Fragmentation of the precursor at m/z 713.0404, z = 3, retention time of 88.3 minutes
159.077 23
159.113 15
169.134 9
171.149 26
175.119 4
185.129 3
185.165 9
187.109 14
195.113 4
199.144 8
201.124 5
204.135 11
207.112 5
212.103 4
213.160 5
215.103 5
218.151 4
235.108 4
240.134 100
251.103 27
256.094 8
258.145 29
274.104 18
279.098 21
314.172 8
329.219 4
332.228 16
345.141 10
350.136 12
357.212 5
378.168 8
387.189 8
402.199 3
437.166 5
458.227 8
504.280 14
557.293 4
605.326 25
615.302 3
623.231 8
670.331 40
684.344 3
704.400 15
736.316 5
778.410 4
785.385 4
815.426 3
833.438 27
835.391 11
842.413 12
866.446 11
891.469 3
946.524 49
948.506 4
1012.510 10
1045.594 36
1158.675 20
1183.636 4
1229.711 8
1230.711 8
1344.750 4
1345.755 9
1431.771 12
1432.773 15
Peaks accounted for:
204.135	y2 +GK
332.228	y3 +K
504.280	y5 +GD
605.326	y6 +T
704.400	y7 +V
833.438	y8 +E
946.524	y9 +I
1045.594	y10 +V
1158.675	y11 +L
1229.711	y12 +A
1344.750	y13 +D
1431.771	y14 +S
159.077	b2 +AS
258.145	b3 +V
357.212	b4 +V
187.109	y2-NH3
815.426	y8-H2O
240.134	b3-H2O
329.219	a4
171.149	int. VV-CO
185.129	int. AL
185.165	int. LV-CO
199.144	int. VV
201.124	int. VT
207.112	int. YA-CO
213.160	int. LV
215.103	int. VD
235.108	int. YA
251.103	int. DY-CO
256.094	int. ASD-H2O
274.104	int. ASD
279.098	int. DY
314.172	int. VVD
345.141	int. ASDA
350.136	int. DYA
378.168	int. VDY
387.189	int. SDAL
402.199	int. TGDK
437.166	int. DYAS
1230.711	y12 isotope
1432.773	y14 isotope
ID: ASVVDYASDALVIEVTGDKGK
Probability correct: 0.99
Could also be: -
Mods: none
Elemental formula: C93H153N23O34
Backbone bonds with an ion: 15 of 20
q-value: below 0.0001
Precursor neutral mass: 2136.099 Da
Residues the ladder does not order: A1-S2, D5-A7, G17-D18, G20-K21
Likely interfering peptide: VHGVYNPVLFGLGTAM[Oxidation]TFAK (3+, m/z 713.37): y2 218.151, b6 670.331, y6 684.344, y7 785.385, y8 842.413, y10 1012.510

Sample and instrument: This one is from Microbacterium sp. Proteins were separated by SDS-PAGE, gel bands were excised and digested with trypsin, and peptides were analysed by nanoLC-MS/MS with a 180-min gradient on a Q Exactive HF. Recorded for this sample: strain: HG3. Proteins were proteolysed with trypsin. The peptides were measured on Q Exactive HF.